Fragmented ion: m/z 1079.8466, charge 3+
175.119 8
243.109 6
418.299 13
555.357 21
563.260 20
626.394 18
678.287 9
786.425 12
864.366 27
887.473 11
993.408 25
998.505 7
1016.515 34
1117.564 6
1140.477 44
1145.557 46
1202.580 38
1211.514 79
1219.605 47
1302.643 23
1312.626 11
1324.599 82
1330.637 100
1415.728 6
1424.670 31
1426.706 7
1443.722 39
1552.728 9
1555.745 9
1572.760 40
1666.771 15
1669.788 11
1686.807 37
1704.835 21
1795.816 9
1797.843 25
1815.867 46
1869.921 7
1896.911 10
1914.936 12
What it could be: {"(+304.21)-LHAC(+57.02)TEEGQLENQVIAFEWDEMQR": 0.99}
Mods: a TMTpro tag on the N-terminus and carbamidomethylation on C4 | Formula: C133[13C]7H214N36[15N]2O46S2 | Mass error: -0.4 ppm | Matched intensity: 81% | Backbone bonds with an ion: 20 of 23 | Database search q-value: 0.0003 | Source protein: Sorting nexin-27 (Snx27, Q8K4V4) | Residues: 451-474
Peak annotations:
y1: 175.119
internal-NQ: 243.109
b1: 418.299
b2: 555.357
y4: 563.260
b3: 626.394
y5: 678.287
b4: 786.425
y6: 864.366
b5: 887.473
y7: 993.408
b6-H2O: 998.505
b6: 1016.515
a7: 1117.564
y8: 1140.477
b7: 1145.557
b8: 1202.580
y9: 1211.514
a9: 1302.643
b9-H2O: 1312.626
y10: 1324.599
b9: 1330.637
a10: 1415.728
b10-NH3: 1426.706
b10: 1443.722
b11-NH3: 1555.745
b11: 1572.760
b12-NH3: 1669.788
b12: 1686.807
b13-NH3: 1797.843
b14-NH3: 1896.911

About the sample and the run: The sample was sourced from Rattus norvegicus. Conditions of this sample: material: hippocampus; time: aged (70 weeks old at start); tmt mix: ethanol gavage and water gavage rats; fraction: 15. Protease: trypsin. Acquired on Q Exactive HF.